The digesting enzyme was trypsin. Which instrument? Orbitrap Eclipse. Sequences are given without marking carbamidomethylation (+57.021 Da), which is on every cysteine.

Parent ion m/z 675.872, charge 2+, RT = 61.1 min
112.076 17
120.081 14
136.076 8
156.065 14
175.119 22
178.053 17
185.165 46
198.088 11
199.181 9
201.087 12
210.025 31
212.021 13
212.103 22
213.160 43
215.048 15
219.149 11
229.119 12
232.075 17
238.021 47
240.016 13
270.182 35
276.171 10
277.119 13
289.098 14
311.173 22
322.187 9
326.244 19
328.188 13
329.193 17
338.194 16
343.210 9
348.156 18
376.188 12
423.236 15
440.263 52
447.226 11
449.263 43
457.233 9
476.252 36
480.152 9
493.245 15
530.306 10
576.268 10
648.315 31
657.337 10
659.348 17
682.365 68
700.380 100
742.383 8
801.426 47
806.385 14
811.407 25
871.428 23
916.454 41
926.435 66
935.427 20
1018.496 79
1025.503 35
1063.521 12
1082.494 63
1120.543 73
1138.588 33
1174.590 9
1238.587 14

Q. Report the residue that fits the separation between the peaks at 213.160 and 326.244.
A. The two peaks differ by 113.084; this matches leucine or isoleucine (L/I), residue mass 113.084.

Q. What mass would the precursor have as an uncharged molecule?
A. That works out to 1349.729 Da: (m/z − 1.00728) × 2.

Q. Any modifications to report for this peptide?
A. Negative.

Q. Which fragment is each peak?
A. 175.119: y1 +R | 329.193: y3 +PG | 682.365: y7 | 811.407: y8 +E | 926.435: y9 +D | 1025.503: y10 +V | 1138.588: y11 +L | 213.160: b2 +VI | 326.244: b3 +L | 185.165: a2 | 328.188: int LVD | 457.233: int LVDE

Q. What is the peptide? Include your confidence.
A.
  VILVDEPAGQPGR	0.99
Looks chimeric with: ACGFDTPYPPAR [z=2] - 232.075: b2 | 289.098: b3 | 343.210: y3 | 440.263: y4 | 700.380: y6 | 801.426: y7 | 916.454: y8 | 1063.521: y9 | 1120.543: y10